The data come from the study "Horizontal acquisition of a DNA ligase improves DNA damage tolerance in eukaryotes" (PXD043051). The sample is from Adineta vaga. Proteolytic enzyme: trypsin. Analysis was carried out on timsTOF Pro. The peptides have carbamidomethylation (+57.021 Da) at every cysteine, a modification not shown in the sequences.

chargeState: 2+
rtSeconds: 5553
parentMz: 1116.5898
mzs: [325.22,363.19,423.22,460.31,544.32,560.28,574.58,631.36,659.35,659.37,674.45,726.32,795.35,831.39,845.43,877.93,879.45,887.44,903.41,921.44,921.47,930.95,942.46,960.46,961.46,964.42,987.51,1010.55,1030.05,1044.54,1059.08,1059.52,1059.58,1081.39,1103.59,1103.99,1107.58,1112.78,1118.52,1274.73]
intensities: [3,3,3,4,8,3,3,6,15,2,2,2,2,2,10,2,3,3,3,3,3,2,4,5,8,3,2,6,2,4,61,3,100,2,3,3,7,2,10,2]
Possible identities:
* DPPIHVWDPIKMETISILK, 90%
PTMs: none | Chemical formula: C104H166N24O28S | Theoretical neutral mass: 2231.2024 Da | Error: -16.7 ppm | Intensity explained: 20% | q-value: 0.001 | Neutral mass: 2231.165 Da | Stretches of unproven order: D1-P2, P3-I4, P9-E13, T14-I15, S16-K19
Fragment matches:
m/z 460.31: y4
m/z 674.45: y6
m/z 1010.55: y17^2+
m/z 423.22: b4
m/z 560.28: b5
m/z 659.35: b6
m/z 845.43: b7
m/z 960.46: b8
m/z 942.46: b8-H2O
m/z 921.47: b16-H2O^2+
m/z 544.32: internal-PPIHV